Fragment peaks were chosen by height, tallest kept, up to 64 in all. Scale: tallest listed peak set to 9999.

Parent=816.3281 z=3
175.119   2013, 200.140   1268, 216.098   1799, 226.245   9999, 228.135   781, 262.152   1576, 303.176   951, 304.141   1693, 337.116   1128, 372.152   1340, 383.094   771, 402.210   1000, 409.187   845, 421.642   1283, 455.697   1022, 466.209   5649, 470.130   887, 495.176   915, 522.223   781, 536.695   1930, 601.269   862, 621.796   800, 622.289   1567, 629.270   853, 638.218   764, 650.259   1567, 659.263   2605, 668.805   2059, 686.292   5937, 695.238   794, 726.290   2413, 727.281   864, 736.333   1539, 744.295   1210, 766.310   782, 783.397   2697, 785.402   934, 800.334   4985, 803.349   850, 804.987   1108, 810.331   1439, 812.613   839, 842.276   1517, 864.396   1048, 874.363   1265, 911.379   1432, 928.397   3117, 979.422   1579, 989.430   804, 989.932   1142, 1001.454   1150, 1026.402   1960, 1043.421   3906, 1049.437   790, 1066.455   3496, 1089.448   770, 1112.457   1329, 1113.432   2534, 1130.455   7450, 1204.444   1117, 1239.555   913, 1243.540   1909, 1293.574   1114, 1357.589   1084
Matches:
- QSSS[+79.9663]PAGM[+15.9949]FTNLSDQNGYGSM[+15.9949]R (confidence 60%)
- QSS[+79.9663]SPAGM[+15.9949]FTNLSDQNGYGSM[+15.9949]R (confidence 30%)
- QS[+79.9663]SSPAGM[+15.9949]FTNLSDQNGYGSM[+15.9949]R (confidence 10%)
Assigned peaks, assuming the first:
175.119,y1
409.187,y3
466.209,y4
629.270,y5
686.292,y6
800.334,y7
928.397,y8
1043.421,y9
522.223,y9²⁺
1130.455,y10
1243.540,y11
1357.589,y12
803.349,y14²⁺
989.430,y18²⁺
216.098,b2
470.130,b4
638.218,b6
695.238,b7
842.276,b8
1204.444,b11
402.210,y4-CH4SO
864.396,y8-CH4SO
911.379,y8-NH3
455.697,y8-H2O²⁺
979.422,y9-CH4SO
1026.402,y9-NH3
1066.455,y10-CH4SO
1112.457,y10-H2O
1113.432,y10-NH3
372.152,b4-H3PO4
744.295,b8-H3PO4
810.331,precursor-H2O³⁺
200.140,int(NL-CO)
228.135,int(NL)
989.932,y18²⁺ M+1

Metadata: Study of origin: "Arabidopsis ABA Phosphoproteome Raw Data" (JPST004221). The origin of the sample is Arabidopsis thaliana. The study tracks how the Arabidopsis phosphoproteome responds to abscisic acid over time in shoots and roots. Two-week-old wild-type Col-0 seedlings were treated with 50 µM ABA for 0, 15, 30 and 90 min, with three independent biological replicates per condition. Phosphopeptides enriched by HAMMOC (hydroxy acid-modified metal oxide chromatography); label-free quantification by data-dependent acquisition on a Q Exactive. Cleavage enzyme: trypsin. Instrument used: Q Exactive. Fragmentation used: HCD.